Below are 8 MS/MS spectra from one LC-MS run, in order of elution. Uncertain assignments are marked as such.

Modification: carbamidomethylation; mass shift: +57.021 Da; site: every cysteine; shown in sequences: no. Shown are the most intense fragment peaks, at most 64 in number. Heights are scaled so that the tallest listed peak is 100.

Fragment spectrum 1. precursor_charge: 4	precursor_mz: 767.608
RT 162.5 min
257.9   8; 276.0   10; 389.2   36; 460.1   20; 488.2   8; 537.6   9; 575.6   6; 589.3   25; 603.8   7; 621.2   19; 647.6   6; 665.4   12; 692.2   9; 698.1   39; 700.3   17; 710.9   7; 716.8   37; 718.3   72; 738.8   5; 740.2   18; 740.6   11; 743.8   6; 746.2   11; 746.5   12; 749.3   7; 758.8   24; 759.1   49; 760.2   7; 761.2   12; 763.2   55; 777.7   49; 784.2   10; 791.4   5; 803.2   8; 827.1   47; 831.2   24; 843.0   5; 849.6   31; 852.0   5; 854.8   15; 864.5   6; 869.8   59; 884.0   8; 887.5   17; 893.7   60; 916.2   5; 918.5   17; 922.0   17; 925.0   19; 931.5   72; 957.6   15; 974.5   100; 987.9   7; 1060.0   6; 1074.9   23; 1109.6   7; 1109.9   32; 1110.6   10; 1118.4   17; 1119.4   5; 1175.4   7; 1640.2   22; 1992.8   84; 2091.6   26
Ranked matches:
#1 EIIEGKHDDLSENAFYMVGSIEEAIEK selected as M+1, very high
Monoisotopic mass: 3065.4539 Da; Source protein: ATP synthase subunit beta (atpD, K0NN55); Residues whose order the peaks leave open: E1-L10, S11-A14
Fragment ions:
257.9   8 [none]; 276.0   10 [y2]; 389.2   36 [y3]; 460.1   20 [y4]; 488.2   8 [y9++]; 537.6   9 [y10++]; 575.6   6 [b10++]; 589.3   25 [y5]; 603.8   7 [none]; 621.2   19 [b16+++]; 647.6   6 [none]; 665.4   12 [none]; 692.2   9 [none]; 698.1   39 [b18+++]; 700.3   17 [y6-H2O]; 710.9   7 [none]; 716.8   37 [none]; 718.3   72 [y6]; 738.8   5 [none]; 740.2   18 [none]; 740.6   11 [b13++ or b20-NH3+++]; 743.8   6 [none]; 746.2   11 [b20+++]; 746.5   12 [none]; 749.3   7 [y13-H2O++]; 758.8   24 [y13++]; 759.1   49 [none]; 760.2   7 [none]; 761.2   12 [none]; 763.2   55 [precursor-H2O++++]; 777.7   49 [none]; 784.2   10 [none]; 791.4   5 [none]; 803.2   8 [none]; 827.1   47 [b22+++]; 831.2   24 [y7]; 843.0   5 [none]; 849.6   31 [b15++]; 852.0   5 [none]; 854.8   15 [none]; 864.5   6 [none]; 869.8   59 [b23+++]; 884.0   8 [none]; 887.5   17 [none]; 893.7   60 [b24+++]; 916.2   5 [none]; 918.5   17 [y8]; 922.0   17 [none]; 925.0   19 [none]; 931.5   72 [b16++]; 957.6   15 [none]; 974.5   100 [b26+++]; 987.9   7 [b17-H2O++]; 1060.0   6 [none]; 1074.9   23 [b19++]; 1109.6   7 [b20-H2O++]; 1109.9   32 [none]; 1110.6   10 [none]; 1118.4   17 [b20++]; 1119.4   5 [none]; 1175.4   7 [b21++]; 1640.2   22 [none]; 1992.8   84 [b17]; 2091.6   26 [none]

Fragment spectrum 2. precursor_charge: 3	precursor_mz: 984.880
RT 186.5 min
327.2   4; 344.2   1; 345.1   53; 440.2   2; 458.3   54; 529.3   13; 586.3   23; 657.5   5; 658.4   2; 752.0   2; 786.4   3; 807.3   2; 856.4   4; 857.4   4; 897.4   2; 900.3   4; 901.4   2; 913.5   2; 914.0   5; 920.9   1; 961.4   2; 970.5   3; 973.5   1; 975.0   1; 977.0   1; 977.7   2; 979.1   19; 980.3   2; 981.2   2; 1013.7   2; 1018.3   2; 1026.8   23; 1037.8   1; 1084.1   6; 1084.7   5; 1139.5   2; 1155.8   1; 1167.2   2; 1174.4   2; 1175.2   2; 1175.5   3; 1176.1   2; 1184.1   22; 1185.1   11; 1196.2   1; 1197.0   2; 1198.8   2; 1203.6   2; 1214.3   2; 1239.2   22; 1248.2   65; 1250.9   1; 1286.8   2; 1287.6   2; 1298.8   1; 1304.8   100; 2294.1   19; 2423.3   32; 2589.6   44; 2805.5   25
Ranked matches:
#1 NHPVTGQGLPGLGTAVLVN(+0.98)LINEAGALPTK, low
#2 N(+0.98)HPVTGQGLPGLGTAVLVNLINEAGALPTK, very low
Fragment ions under the best match:
327.2   4 [y3-H2O]; 344.2   1 [none]; 345.1   53 [y3]; 440.2   2 [y4-H2O]; 458.3   54 [y4]; 529.3   13 [y5]; 586.3   23 [y6]; 657.5   5 [y7]; 658.4   2 [y7 13C]; 752.0   2 [none]; 786.4   3 [y8]; 807.3   2 [b17++]; 856.4   4 [b18++]; 857.4   4 [none]; 897.4   2 [none]; 900.3   4 [y9]; 901.4   2 [y9 13C]; 913.5   2 [none]; 914.0   5 [b19++]; 920.9   1 [none]; 961.4   2 [none]; 970.5   3 [b20++]; 973.5   1 [none]; 975.0   1 [none]; 977.0   1 [none]; 977.7   2 [none]; 979.1   19 [precursor-H2O+++]; 980.3   2 [none]; 981.2   2 [none]; 1013.7   2 [none]; 1018.3   2 [none]; 1026.8   23 [b21++]; 1037.8   1 [none]; 1084.1   6 [b22++]; 1084.7   5 [none]; 1139.5   2 [b23-H2O++]; 1155.8   1 [none]; 1167.2   2 [none]; 1174.4   2 [none]; 1175.2   2 [b24-H2O++]; 1175.5   3 [none]; 1176.1   2 [none]; 1184.1   22 [b24++]; 1185.1   11 [none]; 1196.2   1 [none]; 1197.0   2 [none]; 1198.8   2 [none]; 1203.6   2 [none]; 1214.3   2 [none]; 1239.2   22 [b26-H2O++]; 1248.2   65 [b26++]; 1250.9   1 [none]; 1286.8   2 [none]; 1287.6   2 [none]; 1298.8   1 [none]; 1304.8   100 [b27++]; 2294.1   19 [none]; 2423.3   32 [none]; 2589.6   44 [none]; 2805.5   25 [none]

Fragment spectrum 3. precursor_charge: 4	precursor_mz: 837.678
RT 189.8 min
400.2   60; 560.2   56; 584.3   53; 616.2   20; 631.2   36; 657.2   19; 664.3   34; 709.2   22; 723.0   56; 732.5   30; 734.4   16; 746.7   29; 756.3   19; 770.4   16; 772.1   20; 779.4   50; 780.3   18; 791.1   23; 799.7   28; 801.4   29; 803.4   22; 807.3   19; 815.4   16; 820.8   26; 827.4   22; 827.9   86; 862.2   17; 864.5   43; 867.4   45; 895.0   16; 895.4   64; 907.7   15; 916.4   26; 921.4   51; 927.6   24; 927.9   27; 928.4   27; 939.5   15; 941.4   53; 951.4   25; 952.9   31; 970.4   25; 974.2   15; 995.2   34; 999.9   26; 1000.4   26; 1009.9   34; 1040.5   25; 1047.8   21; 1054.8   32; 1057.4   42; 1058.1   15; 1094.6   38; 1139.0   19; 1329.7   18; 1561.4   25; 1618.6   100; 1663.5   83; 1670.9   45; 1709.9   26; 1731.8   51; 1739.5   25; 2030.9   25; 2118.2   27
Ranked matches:
#1 ALLEGNPHSILEGLIIGGYAVASHEGYFYVR selected as M+2, very high
Monoisotopic mass: 3344.7194 Da; Residues whose order the peaks leave open: A1-L2, L3-I10, E12-L14, G18-A20, A22-S23, H24-G26, F28-V30
Fragment ions:
400.2   60 [none]; 560.2   56 [none]; 584.3   53 [y4]; 616.2   20 [none]; 631.2   36 [none]; 657.2   19 [none]; 664.3   34 [y11++]; 709.2   22 [none]; 723.0   56 [b14++]; 732.5   30 [none]; 734.4   16 [y20+++]; 746.7   29 [none]; 756.3   19 [none]; 770.4   16 [b15-H2O++]; 772.1   20 [y21+++]; 779.4   50 [b15++]; 780.3   18 [none]; 791.1   23 [none]; 799.7   28 [none]; 801.4   29 [none]; 803.4   22 [none]; 807.3   19 [none]; 815.4   16 [b8-NH3]; 820.8   26 [none]; 827.4   22 [b16-NH3++ or b16-H2O++]; 827.9   86 [none]; 862.2   17 [none]; 864.5   43 [b17++]; 867.4   45 [b26+++]; 895.0   16 [none]; 895.4   64 [y16++]; 907.7   15 [none]; 916.4   26 [y7-NH3]; 921.4   51 [b27+++]; 927.6   24 [none]; 927.9   27 [none]; 928.4   27 [none]; 939.5   15 [none]; 941.4   53 [none]; 951.4   25 [y17++]; 952.9   31 [none]; 970.4   25 [none]; 974.2   15 [y27+++ or b19++]; 995.2   34 [none]; 999.9   26 [none]; 1000.4   26 [none]; 1009.9   34 [b20++]; 1040.5   25 [none]; 1047.8   21 [none]; 1054.8   32 [y29+++]; 1057.4   42 [none]; 1058.1   15 [b30+++]; 1094.6   38 [none]; 1139.0   19 [b23++]; 1329.7   18 [none]; 1561.4   25 [none]; 1618.6   100 [y14]; 1663.5   83 [none]; 1670.9   45 [b16]; 1709.9   26 [b17-H2O]; 1731.8   51 [none]; 1739.5   25 [none]; 2030.9   25 [none]; 2118.2   27 [b21]

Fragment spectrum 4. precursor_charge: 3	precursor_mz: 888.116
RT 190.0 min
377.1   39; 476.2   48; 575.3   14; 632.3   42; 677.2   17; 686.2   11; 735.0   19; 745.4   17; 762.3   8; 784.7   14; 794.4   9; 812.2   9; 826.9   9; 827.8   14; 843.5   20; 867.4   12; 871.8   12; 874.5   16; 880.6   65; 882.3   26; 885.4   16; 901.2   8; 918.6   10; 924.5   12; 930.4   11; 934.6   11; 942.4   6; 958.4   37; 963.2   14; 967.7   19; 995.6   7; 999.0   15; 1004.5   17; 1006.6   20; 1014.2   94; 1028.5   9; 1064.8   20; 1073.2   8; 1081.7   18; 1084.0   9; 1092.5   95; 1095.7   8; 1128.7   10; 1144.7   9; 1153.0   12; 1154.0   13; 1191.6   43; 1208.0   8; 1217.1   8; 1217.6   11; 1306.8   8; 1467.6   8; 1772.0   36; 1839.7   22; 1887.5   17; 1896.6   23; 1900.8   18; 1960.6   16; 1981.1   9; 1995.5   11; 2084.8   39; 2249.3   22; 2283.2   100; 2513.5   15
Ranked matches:
#1 ILEPIEHLFVDCGEDFLGVVTEK selected as M+3, very high
Monoisotopic mass: 2658.3251 Da; Source protein: Large ribosomal subunit assembly factor BipA (typA, K0NCT1); Residues whose order the peaks leave open: P4-F9, C12-G13, D15-F16, T21-K23
Fragment ions:
377.1   39 [y3]; 476.2   48 [y4]; 575.3   14 [y5]; 632.3   42 [y6]; 677.2   17 [y12++]; 686.2   11 [none]; 735.0   19 [y13++]; 745.4   17 [y7]; 762.3   8 [b13++]; 784.7   14 [y14++]; 794.4   9 [none]; 812.2   9 [none]; 826.9   9 [b14++]; 827.8   14 [none]; 843.5   20 [none]; 867.4   12 [none]; 871.8   12 [none]; 874.5   16 [y8-H2O]; 880.6   65 [none]; 882.3   26 [none]; 885.4   16 [none]; 901.2   8 [none]; 918.6   10 [none]; 924.5   12 [none]; 930.4   11 [none]; 934.6   11 [none]; 942.4   6 [none]; 958.4   37 [b16++]; 963.2   14 [none]; 967.7   19 [none]; 995.6   7 [none]; 999.0   15 [none]; 1004.5   17 [none]; 1006.6   20 [none]; 1014.2   94 [b17++]; 1028.5   9 [none]; 1064.8   20 [none]; 1073.2   8 [none]; 1081.7   18 [none]; 1084.0   9 [b19-H2O++ or b19-NH3++]; 1092.5   95 [b9 or b19++]; 1095.7   8 [none]; 1128.7   10 [none]; 1144.7   9 [none]; 1153.0   12 [y20++]; 1154.0   13 [none]; 1191.6   43 [b10]; 1208.0   8 [y21-H2O++]; 1217.1   8 [y21++]; 1217.6   11 [none]; 1306.8   8 [b11]; 1467.6   8 [none]; 1772.0   36 [none]; 1839.7   22 [none]; 1887.5   17 [none]; 1896.6   23 [none]; 1900.8   18 [none]; 1960.6   16 [none]; 1981.1   9 [none]; 1995.5   11 [none]; 2084.8   39 [b18]; 2249.3   22 [none]; 2283.2   100 [b20]; 2513.5   15 [none]

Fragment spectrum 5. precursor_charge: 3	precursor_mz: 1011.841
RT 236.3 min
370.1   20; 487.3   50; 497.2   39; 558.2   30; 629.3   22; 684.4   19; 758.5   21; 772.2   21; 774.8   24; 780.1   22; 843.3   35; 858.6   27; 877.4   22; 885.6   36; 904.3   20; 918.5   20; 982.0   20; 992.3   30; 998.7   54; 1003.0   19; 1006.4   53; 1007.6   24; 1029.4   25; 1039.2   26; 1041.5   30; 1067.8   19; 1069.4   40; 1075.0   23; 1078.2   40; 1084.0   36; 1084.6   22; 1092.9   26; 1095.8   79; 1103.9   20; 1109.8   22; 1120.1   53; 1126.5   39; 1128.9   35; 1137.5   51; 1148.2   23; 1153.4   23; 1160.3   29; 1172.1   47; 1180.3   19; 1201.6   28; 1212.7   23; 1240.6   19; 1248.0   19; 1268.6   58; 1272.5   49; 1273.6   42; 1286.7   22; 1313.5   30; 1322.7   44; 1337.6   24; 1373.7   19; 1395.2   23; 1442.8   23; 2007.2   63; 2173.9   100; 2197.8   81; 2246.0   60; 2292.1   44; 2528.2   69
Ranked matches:
#1 DGAIVEDGLQYVINAWDENAVEAAVQLK selected as M+3, high
Monoisotopic mass: 3029.4982 Da; Source protein: Electron transfer flavoprotein subunit beta (bamO, K0N366); Residues whose order the peaks leave open: D1-I4, V5-Q10, Y11-I13, N14-A15, D17-A20, V25-L27
Fragment ions:
370.1   20 [none]; 487.3   50 [y4]; 497.2   39 [none]; 558.2   30 [y5]; 629.3   22 [y6]; 684.4   19 [none]; 758.5   21 [y7]; 772.2   21 [none]; 774.8   24 [none]; 780.1   22 [b15++]; 843.3   35 [none]; 858.6   27 [none]; 877.4   22 [y16-H2O++ or y16-NH3++]; 885.6   36 [none]; 904.3   20 [none]; 918.5   20 [none]; 982.0   20 [none]; 992.3   30 [none]; 998.7   54 [b10]; 1003.0   19 [none]; 1006.4   53 [none]; 1007.6   24 [none]; 1029.4   25 [none]; 1039.2   26 [none]; 1041.5   30 [none]; 1067.8   19 [none]; 1069.4   40 [none]; 1075.0   23 [none]; 1078.2   40 [none]; 1084.0   36 [none]; 1084.6   22 [none]; 1092.9   26 [none]; 1095.8   79 [none]; 1103.9   20 [none]; 1109.8   22 [none]; 1120.1   53 [none]; 1126.5   39 [none]; 1128.9   35 [none]; 1137.5   51 [b21++ or y20++]; 1148.2   23 [none]; 1153.4   23 [none]; 1160.3   29 [none]; 1172.1   47 [none]; 1180.3   19 [none]; 1201.6   28 [b22++]; 1212.7   23 [none]; 1240.6   19 [none]; 1248.0   19 [none]; 1268.6   58 [none]; 1272.5   49 [b24++]; 1273.6   42 [none]; 1286.7   22 [y12]; 1313.5   30 [b25-H2O++]; 1322.7   44 [none]; 1337.6   24 [y24++]; 1373.7   19 [b13]; 1395.2   23 [none]; 1442.8   23 [b27++]; 2007.2   63 [none]; 2173.9   100 [b20]; 2197.8   81 [none]; 2246.0   60 [none]; 2292.1   44 [none]; 2528.2   69 [none]

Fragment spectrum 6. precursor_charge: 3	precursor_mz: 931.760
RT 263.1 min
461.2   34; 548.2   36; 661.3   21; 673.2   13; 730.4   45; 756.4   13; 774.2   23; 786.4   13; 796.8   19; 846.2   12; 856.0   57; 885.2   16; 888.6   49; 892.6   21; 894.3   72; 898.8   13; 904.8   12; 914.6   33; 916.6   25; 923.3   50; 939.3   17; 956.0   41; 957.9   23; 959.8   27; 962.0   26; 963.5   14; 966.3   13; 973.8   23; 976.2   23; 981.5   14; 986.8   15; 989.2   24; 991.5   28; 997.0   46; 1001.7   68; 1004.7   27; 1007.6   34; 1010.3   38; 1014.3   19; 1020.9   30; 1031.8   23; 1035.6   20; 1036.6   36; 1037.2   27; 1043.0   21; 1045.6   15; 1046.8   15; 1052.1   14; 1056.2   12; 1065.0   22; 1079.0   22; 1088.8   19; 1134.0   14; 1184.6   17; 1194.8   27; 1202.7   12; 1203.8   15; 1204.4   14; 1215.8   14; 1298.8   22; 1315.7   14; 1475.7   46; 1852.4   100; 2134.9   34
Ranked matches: unassigned

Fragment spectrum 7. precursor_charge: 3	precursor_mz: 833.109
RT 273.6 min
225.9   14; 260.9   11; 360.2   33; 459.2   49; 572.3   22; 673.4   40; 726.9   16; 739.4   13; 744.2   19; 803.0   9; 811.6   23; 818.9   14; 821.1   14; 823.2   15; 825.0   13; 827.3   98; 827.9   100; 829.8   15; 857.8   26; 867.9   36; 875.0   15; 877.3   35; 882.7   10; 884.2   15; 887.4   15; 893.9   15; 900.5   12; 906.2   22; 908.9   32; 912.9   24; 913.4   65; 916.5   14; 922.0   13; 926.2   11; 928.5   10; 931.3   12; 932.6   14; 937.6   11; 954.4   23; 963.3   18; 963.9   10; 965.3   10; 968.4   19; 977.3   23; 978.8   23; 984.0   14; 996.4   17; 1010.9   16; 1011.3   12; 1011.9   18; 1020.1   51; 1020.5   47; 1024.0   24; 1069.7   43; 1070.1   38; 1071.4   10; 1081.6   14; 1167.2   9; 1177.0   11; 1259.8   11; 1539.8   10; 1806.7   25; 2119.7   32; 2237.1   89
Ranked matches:
#1 TGKPLMIVAEDVEGEALATLVVNK, high
Monoisotopic mass: 2496.3509 Da; Source protein: Chaperonin GroEL (groL, K0NLE7); Residues whose order the peaks leave open: T1-V8, A9-E15, N23-K24
Fragment ions:
225.9   14 [none]; 260.9   11 [y2]; 360.2   33 [y3]; 459.2   49 [y4]; 572.3   22 [y5]; 673.4   40 [y6]; 726.9   16 [none]; 739.4   13 [none]; 744.2   19 [y7]; 803.0   9 [none]; 811.6   23 [none]; 818.9   14 [none]; 821.1   14 [b16++]; 823.2   15 [none]; 825.0   13 [none]; 827.3   98 [precursor-H2O+++]; 827.9   100 [none]; 829.8   15 [y16++]; 857.8   26 [none]; 867.9   36 [none]; 875.0   15 [none]; 877.3   35 [b17++]; 882.7   10 [none]; 884.2   15 [none]; 887.4   15 [none]; 893.9   15 [none]; 900.5   12 [none]; 906.2   22 [none]; 908.9   32 [none]; 912.9   24 [none]; 913.4   65 [b18++]; 916.5   14 [none]; 922.0   13 [none]; 926.2   11 [none]; 928.5   10 [y9]; 931.3   12 [none]; 932.6   14 [none]; 937.6   11 [none]; 954.4   23 [b19-H2O++]; 963.3   18 [b19++]; 963.9   10 [none]; 965.3   10 [none]; 968.4   19 [none]; 977.3   23 [none]; 978.8   23 [none]; 984.0   14 [none]; 996.4   17 [none]; 1010.9   16 [none]; 1011.3   12 [none]; 1011.9   18 [none]; 1020.1   51 [b20++]; 1020.5   47 [none]; 1024.0   24 [none]; 1069.7   43 [b21++]; 1070.1   38 [none]; 1071.4   10 [none]; 1081.6   14 [none]; 1167.2   9 [b23-H2O++]; 1177.0   11 [none]; 1259.8   11 [none]; 1539.8   10 [none]; 1806.7   25 [none]; 2119.7   32 [none]; 2237.1   89 [b22]

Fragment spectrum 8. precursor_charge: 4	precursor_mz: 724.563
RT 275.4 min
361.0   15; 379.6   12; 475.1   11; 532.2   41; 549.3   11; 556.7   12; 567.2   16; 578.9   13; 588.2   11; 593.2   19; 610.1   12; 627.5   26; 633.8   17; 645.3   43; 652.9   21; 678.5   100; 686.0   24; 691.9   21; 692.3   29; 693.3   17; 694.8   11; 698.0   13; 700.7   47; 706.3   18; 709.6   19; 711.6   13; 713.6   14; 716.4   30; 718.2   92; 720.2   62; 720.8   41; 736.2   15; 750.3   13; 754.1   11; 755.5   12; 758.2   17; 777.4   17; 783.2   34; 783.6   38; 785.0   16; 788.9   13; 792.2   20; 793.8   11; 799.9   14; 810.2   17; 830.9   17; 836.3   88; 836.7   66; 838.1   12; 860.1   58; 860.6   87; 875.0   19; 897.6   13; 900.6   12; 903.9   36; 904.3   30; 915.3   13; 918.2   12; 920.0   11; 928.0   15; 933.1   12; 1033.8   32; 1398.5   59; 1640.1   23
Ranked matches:
#1 VSMACCLNMCGAVHCSDIAILGYHR, very high
Monoisotopic mass: 2894.2577 Da; Source protein: DsrB: sulfite reductase, dissimilatory-type, beta subunit (dsrB, K0NCW7); Residues whose order the peaks leave open: C6-M9, C10-A12, V13-H14, C15-S16, D17-I18, Y23-R25
Fragment ions:
361.0   15 [none]; 379.6   12 [none]; 475.1   11 [y3]; 532.2   41 [y4]; 549.3   11 [b5]; 556.7   12 [none]; 567.2   16 [none]; 578.9   13 [none]; 588.2   11 [none]; 593.2   19 [none]; 610.1   12 [none]; 627.5   26 [none]; 633.8   17 [none]; 645.3   43 [y5]; 652.9   21 [y11++]; 678.5   100 [b12++]; 686.0   24 [none]; 691.9   21 [none]; 692.3   29 [none]; 693.3   17 [none]; 694.8   11 [none]; 698.0   13 [none]; 700.7   47 [none]; 706.3   18 [none]; 709.6   19 [none]; 711.6   13 [none]; 713.6   14 [none]; 716.4   30 [none]; 718.2   92 [none]; 720.2   62 [precursor-H2O++++]; 720.8   41 [none]; 736.2   15 [none]; 750.3   13 [none]; 754.1   11 [none]; 755.5   12 [none]; 758.2   17 [y6]; 777.4   17 [none]; 783.2   34 [y20+++]; 783.6   38 [none]; 785.0   16 [none]; 788.9   13 [none]; 792.2   20 [none]; 793.8   11 [none]; 799.9   14 [none]; 810.2   17 [none]; 830.9   17 [none]; 836.3   88 [none]; 836.7   66 [y21+++]; 838.1   12 [none]; 860.1   58 [y22+++]; 860.6   87 [none]; 875.0   19 [none]; 897.6   13 [none]; 900.6   12 [none]; 903.9   36 [y23+++]; 904.3   30 [none]; 915.3   13 [y16++]; 918.2   12 [none]; 920.0   11 [b16++]; 928.0   15 [none]; 933.1   12 [y24+++]; 1033.8   32 [b18++]; 1398.5   59 [y24++]; 1640.1   23 [none]

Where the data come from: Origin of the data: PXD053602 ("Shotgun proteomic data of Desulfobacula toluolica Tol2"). Source species: Desulfobacula toluolica Tol2. Cell pellets lysed in urea/thiourea buffer, reduced, alkylated, trypsin digested in solution; 1 µg peptides separated by nanoLC (25 cm C18, 240-min gradient) and analysed on an amaZon speed ETD ion trap, positive mode, top-20 MS/MS. Experimental condition: strain: Tol2; material: cells. Digestion: trypsin. Source instrument: Bruker Daltonics amaZon series. Low-resolution MS/MS; allow 0.5 m/z on fragment masses.